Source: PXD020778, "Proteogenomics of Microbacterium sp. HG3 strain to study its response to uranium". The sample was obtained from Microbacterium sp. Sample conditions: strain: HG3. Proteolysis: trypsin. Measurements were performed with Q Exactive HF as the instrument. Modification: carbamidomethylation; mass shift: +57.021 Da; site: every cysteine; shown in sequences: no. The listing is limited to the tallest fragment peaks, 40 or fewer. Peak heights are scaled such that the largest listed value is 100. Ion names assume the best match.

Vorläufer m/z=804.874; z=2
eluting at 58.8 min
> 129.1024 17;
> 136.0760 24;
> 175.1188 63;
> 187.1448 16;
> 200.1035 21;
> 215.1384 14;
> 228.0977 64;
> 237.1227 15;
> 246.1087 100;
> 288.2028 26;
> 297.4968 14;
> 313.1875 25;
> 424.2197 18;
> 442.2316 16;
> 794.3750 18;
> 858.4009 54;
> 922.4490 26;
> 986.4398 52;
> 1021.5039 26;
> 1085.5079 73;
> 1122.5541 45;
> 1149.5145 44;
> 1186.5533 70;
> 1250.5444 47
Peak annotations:
175.1188	y1 +R
288.2028	y2 +L
986.4398	y7
1149.5145	y8 +Y
1250.5444	y9 +T
246.1087	b3 +SGT
922.4490	y7-CH4SO
1085.5079	y8-CH4SO
1186.5533	y9-CH4SO
228.0977	b3-H2O
442.2316	b5-H2O
187.1448	TL-CO internal
215.1384	TL internal
136.0760	imm. Y
Candidate sequences:
- SGTLTYQM[Oxidation]M[Oxidation]FELR - 0.99
Calculated monoisotopic mass: 1607.7324 Da
Intensity explained: 71%